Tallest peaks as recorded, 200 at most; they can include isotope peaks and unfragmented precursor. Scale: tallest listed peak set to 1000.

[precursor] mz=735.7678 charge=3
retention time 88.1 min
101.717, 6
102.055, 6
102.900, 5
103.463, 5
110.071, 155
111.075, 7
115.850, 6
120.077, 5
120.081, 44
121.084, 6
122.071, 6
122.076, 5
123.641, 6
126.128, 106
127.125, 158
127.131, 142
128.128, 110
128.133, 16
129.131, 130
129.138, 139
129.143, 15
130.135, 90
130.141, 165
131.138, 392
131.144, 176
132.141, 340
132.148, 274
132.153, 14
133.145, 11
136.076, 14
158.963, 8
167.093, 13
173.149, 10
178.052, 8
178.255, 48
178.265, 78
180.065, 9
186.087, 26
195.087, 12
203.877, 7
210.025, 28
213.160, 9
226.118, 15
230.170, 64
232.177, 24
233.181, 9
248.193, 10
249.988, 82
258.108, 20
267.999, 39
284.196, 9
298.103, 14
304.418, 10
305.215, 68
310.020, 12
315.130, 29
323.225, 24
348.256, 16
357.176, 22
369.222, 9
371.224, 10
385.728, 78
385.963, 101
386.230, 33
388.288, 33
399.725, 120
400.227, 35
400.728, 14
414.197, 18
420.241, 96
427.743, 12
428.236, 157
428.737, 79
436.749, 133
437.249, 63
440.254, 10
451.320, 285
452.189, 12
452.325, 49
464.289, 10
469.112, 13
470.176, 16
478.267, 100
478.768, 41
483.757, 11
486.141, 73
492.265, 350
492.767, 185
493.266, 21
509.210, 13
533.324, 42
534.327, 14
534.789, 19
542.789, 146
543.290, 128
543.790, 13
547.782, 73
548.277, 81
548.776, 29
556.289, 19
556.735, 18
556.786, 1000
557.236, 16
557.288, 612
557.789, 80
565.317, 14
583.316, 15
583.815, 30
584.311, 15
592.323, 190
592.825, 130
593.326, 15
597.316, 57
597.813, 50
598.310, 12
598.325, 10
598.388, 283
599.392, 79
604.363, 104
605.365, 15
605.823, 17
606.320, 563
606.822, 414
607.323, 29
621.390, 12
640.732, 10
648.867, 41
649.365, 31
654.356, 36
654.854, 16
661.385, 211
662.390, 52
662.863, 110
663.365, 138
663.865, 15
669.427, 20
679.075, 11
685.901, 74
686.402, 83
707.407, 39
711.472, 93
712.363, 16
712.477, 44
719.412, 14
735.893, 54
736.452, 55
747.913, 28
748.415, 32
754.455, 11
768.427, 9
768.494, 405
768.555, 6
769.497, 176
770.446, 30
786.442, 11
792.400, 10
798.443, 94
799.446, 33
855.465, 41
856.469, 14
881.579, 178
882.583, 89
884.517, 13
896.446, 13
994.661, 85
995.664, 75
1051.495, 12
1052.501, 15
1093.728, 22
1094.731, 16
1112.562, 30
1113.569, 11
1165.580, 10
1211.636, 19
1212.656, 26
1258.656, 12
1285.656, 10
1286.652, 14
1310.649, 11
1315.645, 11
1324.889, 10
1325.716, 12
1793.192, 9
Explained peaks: 556.786 (b8^2), 557.288 (b8^2 isotope), 606.320 (b9^2), 606.822 (b9^2 isotope), 768.494 (y4), 131.138 (tag reporter), 492.265 (b7^2), 132.141 (tag reporter), 451.320 (y1), 598.388 (y2), 132.148 (tag reporter), 661.385 (b4), 492.767 (b7^2 isotope), 881.579 (y5), 131.144 (tag reporter), 769.497 (y4 isotope), 130.141 (tag reporter), 127.125 (tag reporter), 428.236 (b6^2), 110.071 (immonium H), 127.131 (tag reporter), 129.138 (tag reporter), 663.365 (b10^2 isotope), 129.131 (tag reporter), 399.725 (b5^2), 662.863 (b10^2), 128.128 (tag reporter), 126.128 (tag reporter), 604.363 (b3), 420.241 (b1), 798.443 (b5), 711.472 (y3), 130.135 (tag reporter), 882.583 (y5 isotope), 994.661 (y6), 548.277 (b8-17^2), 557.789 (b8^2 2nd isotope), 428.737 (b6^2 isotope), 599.392 (y2 isotope), 995.664 (y6 isotope), 547.782 (b8-18^2), 305.215 (intact tag), 597.316 (b9-18^2), 662.390 (b4 isotope), 597.813 (b9-18^2 isotope), 452.325 (y1 isotope), 712.477 (y3 isotope), 120.081 (immonium F), 533.324 (b2), 855.465 (b6), 400.227 (b5^2 isotope), 799.446 (b5 isotope), 748.415 (b12^2 isotope), 1112.562 (b8), 770.446 (a5), 607.323 (b9^2 2nd isotope), 548.776 (b8-17^2 isotope), 315.130 (internal GQE), 747.913 (b12^2), 186.087 (internal GQ), 1093.728 (y7), 357.176 (internal QEV), 493.266 (b7^2 2nd isotope), 258.108 (internal QE), 1211.636 (b9), 414.197 (internal GQEV), 1094.731 (y7 isotope), 128.133 (tag reporter), 129.143 (tag reporter), 605.365 (b3 isotope), 663.865 (b10^2 2nd isotope), 132.153 (tag reporter), 400.728 (b5^2 2nd isotope), 856.469 (b6 isotope), 534.327 (b2 isotope), 167.093 (internal GH-28), 884.517 (y14-18^2), 452.189 (internal HGQE), 598.310 (b9-18^2 2nd isotope), 195.087 (internal GH), 1113.569 (b8 isotope), 483.757 (b7-17^2), 133.145 (tag reporter), 284.196 (internal LIG), 213.160 (internal VL), 111.075 (immonium H isotope), 121.084 (immonium F isotope), 102.055 (immonium E)
Assignment: [TMTpro]-DLAGHGQEVLIGLFK[TMTpro] (confidence 99%)
Modified residues: a TMTpro tag on the N-terminus and a TMTpro tag on K15; Taxon: Mus musculus

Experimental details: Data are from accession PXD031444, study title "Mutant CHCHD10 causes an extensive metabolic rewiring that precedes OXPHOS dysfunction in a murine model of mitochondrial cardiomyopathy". The sample is from Mus musculus. Sample details: material: heart. Digestion was done with trypsin. Fragmentation by HCD; spectra measured on Orbitrap Fusion Lumos.